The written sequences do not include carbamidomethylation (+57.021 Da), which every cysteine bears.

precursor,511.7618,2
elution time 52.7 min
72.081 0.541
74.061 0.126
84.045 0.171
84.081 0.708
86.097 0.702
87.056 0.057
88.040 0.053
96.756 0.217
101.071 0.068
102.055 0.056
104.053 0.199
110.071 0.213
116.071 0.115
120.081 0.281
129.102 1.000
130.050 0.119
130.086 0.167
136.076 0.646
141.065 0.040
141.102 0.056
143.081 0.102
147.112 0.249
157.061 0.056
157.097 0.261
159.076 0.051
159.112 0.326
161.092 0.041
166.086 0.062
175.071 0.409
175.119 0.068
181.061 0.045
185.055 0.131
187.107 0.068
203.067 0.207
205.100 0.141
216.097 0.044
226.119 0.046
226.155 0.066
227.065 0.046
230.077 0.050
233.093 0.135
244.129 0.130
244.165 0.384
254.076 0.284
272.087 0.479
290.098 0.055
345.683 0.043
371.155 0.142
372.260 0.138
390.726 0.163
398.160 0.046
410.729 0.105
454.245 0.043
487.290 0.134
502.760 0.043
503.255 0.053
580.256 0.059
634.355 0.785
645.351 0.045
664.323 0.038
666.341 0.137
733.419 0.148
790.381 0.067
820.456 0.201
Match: DSSVFDKPK
Confidence: firm, 99%
PTMs: none | Theoretical neutral mass: 1021.5080 Da | Precursor error: +1.0 ppm | Backbone bonds with an ion: 8 of 8
Fragment ions: 72.08 is imm(V); 84.08 is imm(K-NH3); 88.04 is a1; 120.08 is imm(F); 129.10 is y1-H2O; 130.09 is y1-NH3; 147.11 is y1; 159.11 is SV-CO internal; 175.07 is a2; 185.06 is b2-H2O; 187.11 is SV internal; 203.07 is b2; 226.16 is y2-H2O; 244.13 is DK internal; 244.17 is y2; 272.09 is b3-H2O; 290.10 is b3; 371.16 is b4-H2O; 372.26 is y3; 410.73 is y7++; 454.25 is y8++; 487.29 is y4; 502.76 is precursor-H2O++; 634.36 is y5; 733.42 is y6; 820.46 is y7

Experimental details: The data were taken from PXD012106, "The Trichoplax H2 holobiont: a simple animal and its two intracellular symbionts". Organism(s): Trichoplax sp. H2. Sample conditions: material: whole animals. Protease used: trypsin. Instrument: Q Exactive (fragmentation by HCD).